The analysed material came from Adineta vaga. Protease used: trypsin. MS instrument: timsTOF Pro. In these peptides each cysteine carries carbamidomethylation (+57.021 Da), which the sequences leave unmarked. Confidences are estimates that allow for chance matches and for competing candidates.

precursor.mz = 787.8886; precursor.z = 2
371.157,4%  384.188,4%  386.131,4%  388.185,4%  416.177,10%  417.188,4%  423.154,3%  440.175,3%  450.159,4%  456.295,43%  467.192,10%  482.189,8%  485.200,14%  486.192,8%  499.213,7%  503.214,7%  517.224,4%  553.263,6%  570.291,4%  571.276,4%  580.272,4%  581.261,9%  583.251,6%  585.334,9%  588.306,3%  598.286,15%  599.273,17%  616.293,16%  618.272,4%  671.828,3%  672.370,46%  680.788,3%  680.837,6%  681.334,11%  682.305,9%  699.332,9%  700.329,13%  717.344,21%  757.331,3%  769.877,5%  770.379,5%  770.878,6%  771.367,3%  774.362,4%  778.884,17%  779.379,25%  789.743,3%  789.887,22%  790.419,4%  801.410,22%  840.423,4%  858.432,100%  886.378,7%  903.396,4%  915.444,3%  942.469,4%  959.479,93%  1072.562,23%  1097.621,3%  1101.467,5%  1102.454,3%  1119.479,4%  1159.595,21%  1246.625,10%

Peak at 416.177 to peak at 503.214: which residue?
Measured gap 87.037 versus residue mass 87.032: a match to serine (S).

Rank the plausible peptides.
VDNSSLTGESEPLAR [almost certain, 99%]

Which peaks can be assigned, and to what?
456.295 y4 | 585.334 y5 | 672.370 y6 | 801.410 y7 | 858.432 y8 | 959.479 y9 | 1072.562 y10 | 1159.595 y11 | 1246.625 y12 | 680.837 y13^2 | 416.177 b4 | 503.214 b5 | 616.293 b6 | 717.344 b7 | 774.362 b8 | 903.396 b9 | 1119.479 b11 | 840.423 y8-H2O | 671.828 y13-H2O^2 | 485.200 b5-H2O | 598.286 b6-H2O | 699.332 b7-H2O | 757.331 b8-NH3 | 886.378 b9-NH3 | 1101.467 b11-H2O | 1102.454 b11-NH3 | 388.185 a4 | 778.884 prec-H2O^2 | 779.379 prec-NH3^2

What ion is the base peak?
That's y8 at m/z 858.432, in other words the last 8 residues (GESEPLAR), charge 1+.

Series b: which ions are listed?
b4, b5, b6, b7, b8, b9 and b11.